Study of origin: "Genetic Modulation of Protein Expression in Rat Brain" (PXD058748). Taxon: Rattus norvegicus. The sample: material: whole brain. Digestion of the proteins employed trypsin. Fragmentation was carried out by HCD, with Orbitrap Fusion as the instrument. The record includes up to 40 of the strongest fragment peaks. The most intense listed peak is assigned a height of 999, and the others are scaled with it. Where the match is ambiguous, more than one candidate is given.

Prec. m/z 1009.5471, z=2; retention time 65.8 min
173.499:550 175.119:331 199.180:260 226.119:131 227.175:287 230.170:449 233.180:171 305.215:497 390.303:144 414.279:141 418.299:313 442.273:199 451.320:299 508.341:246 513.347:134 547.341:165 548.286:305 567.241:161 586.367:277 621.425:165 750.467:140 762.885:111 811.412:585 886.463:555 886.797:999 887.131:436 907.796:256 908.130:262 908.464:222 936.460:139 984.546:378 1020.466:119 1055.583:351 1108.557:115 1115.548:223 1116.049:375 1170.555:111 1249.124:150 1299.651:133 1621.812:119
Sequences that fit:
#1 (tmtpro)-LENC(cam)NYAVELGK(tmtpro), 60%
#2 (tmtpro)-IENC(cam)NYAVELGK(tmtpro), 30%
The I/L forms fit the peaks equally well.
Precursor neutral mass: 2017.080 Da
Assignments under the best match:
* 451.320 = y1
* 508.341 = y2
* 621.425 = y3
* 750.467 = y4
* 418.299 = b1
* 547.341 = b2
* 390.303 = a1
* 305.215 = cleaved tag